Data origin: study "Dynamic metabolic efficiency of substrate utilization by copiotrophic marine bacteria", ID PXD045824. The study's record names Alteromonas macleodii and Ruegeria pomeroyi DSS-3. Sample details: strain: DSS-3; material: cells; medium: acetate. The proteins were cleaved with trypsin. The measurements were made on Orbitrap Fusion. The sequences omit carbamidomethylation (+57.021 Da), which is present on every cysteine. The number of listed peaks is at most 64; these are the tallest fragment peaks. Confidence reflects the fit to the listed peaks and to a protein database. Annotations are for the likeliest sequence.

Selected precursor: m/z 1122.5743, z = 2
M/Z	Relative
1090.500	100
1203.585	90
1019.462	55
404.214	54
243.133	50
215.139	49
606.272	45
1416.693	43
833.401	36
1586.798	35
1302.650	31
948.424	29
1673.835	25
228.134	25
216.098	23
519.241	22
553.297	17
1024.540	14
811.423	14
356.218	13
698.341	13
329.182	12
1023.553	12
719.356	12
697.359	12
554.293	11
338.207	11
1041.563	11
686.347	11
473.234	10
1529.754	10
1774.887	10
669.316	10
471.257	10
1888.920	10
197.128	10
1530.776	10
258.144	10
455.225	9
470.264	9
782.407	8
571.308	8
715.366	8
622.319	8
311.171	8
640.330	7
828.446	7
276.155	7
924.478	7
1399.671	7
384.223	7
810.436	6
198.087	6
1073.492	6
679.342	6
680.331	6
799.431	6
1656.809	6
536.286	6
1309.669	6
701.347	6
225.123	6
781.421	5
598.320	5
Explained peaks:
ion	m/z
y2	276.155
y4	404.214
y5	519.241
y6	606.272
y7	719.356
y8	833.401
y9	948.424
y10	1019.462
y11	1090.500
y12	1203.585
y13	1302.650
y14	1416.693
y16	1586.798
y17	1673.835
y18	1774.887
y19	1888.920
b2	243.133
b3	356.218
b4	470.264
b5	571.308
b7	715.366
b8	828.446
b10	1041.563
y2-H2O	258.144
y3-H2O	329.182
y7-H2O	701.347
y14-NH3	1399.671
y17-NH3	1656.809
b2-H2O	225.123
b3-H2O	338.207
b5-H2O	553.297
b6-H2O	640.330
b7-NH3	698.341
b8-H2O	810.436
b8-NH3	811.423
b9-H2O	924.478
b10-H2O	1023.553
b10-NH3	1024.540
a2	215.139
internal-NT-H2O	198.087
internal-NT	216.098
internal-IN	228.134
internal-GLNV	384.223
Peptide matches:
1. EIINTSGLNVIAADNLSDGAEK	0.99
PTMs: none; Molecular formula: C94H158N26O37; Theoretical neutral mass: 2243.1281 Da; Mass error: +2.6 ppm; Explained intensity: 85%; Bond coverage: 18 of 21; Protein: Succinate--CoA ligase [ADP-forming] subunit beta (sucC, Q5LXC4); Location: 369-390